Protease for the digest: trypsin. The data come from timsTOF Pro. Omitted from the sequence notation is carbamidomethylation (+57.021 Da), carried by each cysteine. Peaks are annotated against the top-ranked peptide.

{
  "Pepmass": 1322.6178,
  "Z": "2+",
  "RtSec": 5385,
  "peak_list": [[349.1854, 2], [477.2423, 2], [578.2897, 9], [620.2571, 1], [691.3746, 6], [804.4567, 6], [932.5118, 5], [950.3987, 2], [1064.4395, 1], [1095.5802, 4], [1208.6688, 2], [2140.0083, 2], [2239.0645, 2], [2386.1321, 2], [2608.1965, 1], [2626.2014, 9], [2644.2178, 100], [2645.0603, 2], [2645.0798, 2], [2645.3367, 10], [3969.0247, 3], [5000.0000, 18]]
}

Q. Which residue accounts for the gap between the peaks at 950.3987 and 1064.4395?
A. The gap equals 114.0408 and corresponds to asparagine (N), which has a residue mass of 114.0429.

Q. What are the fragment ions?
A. y3 (349.1854), y4 (477.2423), y5 (578.2897), y6 (691.3746), y7 (804.4567), y8 (932.5118), y9 (1095.5802), y10 (1208.6688), y18 (2140.0083), y19 (2239.0645), y20 (2386.1321), b5 (620.2571), b8 (950.3987), b9 (1064.4395), precursor (2644.2178)

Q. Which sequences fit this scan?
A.
- EEFVDGCLNDEQLYQLLTQSSR, probability 0.99

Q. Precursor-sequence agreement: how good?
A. Since the calculated m/z is 1322.6134, the error works out to +3.3 ppm.